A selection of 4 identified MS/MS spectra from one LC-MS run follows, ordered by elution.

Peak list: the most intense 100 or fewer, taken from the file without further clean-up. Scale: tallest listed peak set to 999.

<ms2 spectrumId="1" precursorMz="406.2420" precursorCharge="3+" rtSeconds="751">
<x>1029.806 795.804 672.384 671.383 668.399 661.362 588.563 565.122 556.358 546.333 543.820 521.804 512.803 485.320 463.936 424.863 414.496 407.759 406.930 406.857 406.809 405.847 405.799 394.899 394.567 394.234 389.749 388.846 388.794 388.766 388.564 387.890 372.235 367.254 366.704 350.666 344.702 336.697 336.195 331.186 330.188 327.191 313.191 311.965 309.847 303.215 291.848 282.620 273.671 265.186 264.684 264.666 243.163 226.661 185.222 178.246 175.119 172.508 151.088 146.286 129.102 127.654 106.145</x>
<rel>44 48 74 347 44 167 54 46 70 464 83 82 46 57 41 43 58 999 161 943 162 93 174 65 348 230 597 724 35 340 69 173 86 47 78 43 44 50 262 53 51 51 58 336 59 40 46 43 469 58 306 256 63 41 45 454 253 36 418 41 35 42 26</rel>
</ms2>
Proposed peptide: RSKIADGSVKR (confidence 0.99)
Mods: none | Error: -0.5 ppm | Cleavages seen: 6 of 10
Peak labels:
175.119 → y1
303.215 → y2
546.333 → y5
273.671 → y5^2
661.362 → y6
331.186 → y6^2
366.704 → y7^2
372.235 → b3
485.320 → b4
243.163 → b4^2
556.358 → b5
671.383 → b6
336.195 → b6^2
521.804 → b10^2
264.666 → y5-18^2
327.191 → b6-18^2
512.803 → b10-18^2
336.697 → b6^2 13C
672.384 → b6 13C

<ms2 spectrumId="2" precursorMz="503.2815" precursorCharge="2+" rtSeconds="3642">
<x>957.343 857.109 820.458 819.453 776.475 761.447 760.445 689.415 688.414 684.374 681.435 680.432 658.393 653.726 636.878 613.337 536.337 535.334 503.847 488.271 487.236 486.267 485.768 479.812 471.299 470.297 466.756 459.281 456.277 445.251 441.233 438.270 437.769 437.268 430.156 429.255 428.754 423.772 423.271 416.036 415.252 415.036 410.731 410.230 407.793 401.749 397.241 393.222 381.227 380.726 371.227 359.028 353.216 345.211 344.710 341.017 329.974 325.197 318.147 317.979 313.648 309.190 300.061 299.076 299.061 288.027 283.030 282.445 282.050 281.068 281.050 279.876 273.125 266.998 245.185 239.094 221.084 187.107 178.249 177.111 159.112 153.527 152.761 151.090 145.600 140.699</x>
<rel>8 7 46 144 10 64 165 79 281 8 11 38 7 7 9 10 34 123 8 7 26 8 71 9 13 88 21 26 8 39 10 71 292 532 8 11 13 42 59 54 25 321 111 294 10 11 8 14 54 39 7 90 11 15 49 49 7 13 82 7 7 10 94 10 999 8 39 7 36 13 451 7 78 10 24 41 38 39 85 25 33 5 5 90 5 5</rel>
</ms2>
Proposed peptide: SVMPVVAFR (confidence 0.90)
Mods: none | Error: +0.7 ppm | Cleavages seen: 4 of 8
Peak labels:
393.222 → y3
688.414 → y6
344.710 → y6^2
819.453 → y7
410.230 → y7^2
187.107 → b2
318.147 → b3
613.337 → b6
684.374 → b7
159.112 → a2
345.211 → y6^2 13C
410.731 → y7^2 13C
689.415 → y6 13C
820.458 → y7 13C

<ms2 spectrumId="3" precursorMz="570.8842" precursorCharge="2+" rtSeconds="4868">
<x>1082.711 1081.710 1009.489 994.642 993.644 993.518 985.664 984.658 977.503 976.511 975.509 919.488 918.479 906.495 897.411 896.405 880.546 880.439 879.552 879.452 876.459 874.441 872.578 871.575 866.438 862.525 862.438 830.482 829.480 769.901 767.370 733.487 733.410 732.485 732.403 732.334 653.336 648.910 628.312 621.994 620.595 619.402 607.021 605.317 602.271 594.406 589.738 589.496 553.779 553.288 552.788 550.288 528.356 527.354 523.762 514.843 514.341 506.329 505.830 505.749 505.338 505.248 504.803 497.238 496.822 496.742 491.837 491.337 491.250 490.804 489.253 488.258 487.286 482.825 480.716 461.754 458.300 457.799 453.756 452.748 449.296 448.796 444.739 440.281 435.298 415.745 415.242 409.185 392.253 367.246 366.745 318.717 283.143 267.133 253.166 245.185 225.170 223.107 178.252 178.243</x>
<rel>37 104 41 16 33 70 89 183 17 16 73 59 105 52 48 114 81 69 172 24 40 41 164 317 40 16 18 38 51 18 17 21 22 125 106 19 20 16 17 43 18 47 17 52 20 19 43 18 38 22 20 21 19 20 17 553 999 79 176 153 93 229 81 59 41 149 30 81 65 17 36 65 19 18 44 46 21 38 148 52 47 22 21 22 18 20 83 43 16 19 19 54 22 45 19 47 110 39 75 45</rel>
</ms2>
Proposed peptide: RLPLRLFLI (confidence 0.99)
Mods: none | Error: -0.4 ppm | Cleavages seen: 6 of 8
Peak labels:
245.185 → y2
392.253 → y3
505.338 → y4
871.575 → y7
984.658 → y8
367.246 → b3
318.717 → b5^2
448.796 → b7^2
253.166 → b2-17
619.402 → b5-17
732.485 → b6-17
366.745 → b6-17^2
879.552 → b7-17
440.281 → b7-17^2
496.822 → b8-17^2
733.487 → b6-17 13C
872.578 → y7 13C
985.664 → y8 13C

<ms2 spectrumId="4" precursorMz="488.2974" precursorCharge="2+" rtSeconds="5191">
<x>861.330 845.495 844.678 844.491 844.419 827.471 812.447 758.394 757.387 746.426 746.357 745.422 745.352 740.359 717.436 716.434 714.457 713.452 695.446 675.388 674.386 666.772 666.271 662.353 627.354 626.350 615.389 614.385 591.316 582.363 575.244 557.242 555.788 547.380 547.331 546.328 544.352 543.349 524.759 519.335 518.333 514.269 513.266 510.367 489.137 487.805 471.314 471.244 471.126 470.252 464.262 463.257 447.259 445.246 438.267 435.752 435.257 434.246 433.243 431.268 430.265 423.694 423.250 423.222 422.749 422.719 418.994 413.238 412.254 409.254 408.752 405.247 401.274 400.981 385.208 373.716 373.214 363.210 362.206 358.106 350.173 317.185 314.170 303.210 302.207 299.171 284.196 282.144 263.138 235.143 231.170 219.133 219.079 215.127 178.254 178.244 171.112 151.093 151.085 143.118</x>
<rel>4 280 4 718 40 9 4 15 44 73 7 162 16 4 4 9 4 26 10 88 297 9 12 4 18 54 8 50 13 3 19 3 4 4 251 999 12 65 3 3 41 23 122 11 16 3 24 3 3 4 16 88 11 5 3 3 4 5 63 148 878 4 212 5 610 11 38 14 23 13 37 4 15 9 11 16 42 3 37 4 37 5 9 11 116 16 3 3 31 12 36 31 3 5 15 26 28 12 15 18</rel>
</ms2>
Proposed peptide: VYVAIQAVL (confidence 0.99)
Mods: none | Error: +0.2 ppm | Cleavages seen: 7 of 8
Peak labels:
231.170 → y2
302.207 → y3
430.265 → y4
543.349 → y5
614.385 → y6
713.452 → y7
263.138 → b2
362.206 → b3
433.243 → b4
546.328 → b5
674.386 → b6
745.422 → b7
844.491 → b8
284.196 → y3-18
412.254 → y4-18
413.238 → y4-17
827.471 → b8-17
235.143 → a2
405.247 → a4
518.333 → a5
143.118 → VA-28 internal
171.112 → VA internal
299.171 → QAV internal
447.259 → YVAI internal
303.210 → y3 13C
363.210 → b3 13C
431.268 → y4 13C
434.246 → b4 13C
519.335 → a5 13C
544.352 → y5 13C
547.331 → b5 13C
615.389 → y6 13C
675.388 → b6 13C
714.457 → y7 13C
746.426 → b7 13C
845.495 → b8 13C

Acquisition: The specimen is from Homo sapiens. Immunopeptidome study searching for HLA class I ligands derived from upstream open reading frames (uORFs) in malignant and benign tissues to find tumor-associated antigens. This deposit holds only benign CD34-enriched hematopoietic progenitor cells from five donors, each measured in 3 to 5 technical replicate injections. Sample details: material: CD34-enriched hematopoietic progenitor cells from mobilized blood; clinical group: benign (no hematological malignancy); extract: HLA class I peptides (W6/32 immunoaffinity); method: nano-LC-MS/MS, Orbitrap Fusion Lumos, CID, positive. Enzyme: none (no digestion step). Precursors were fragmented using CID.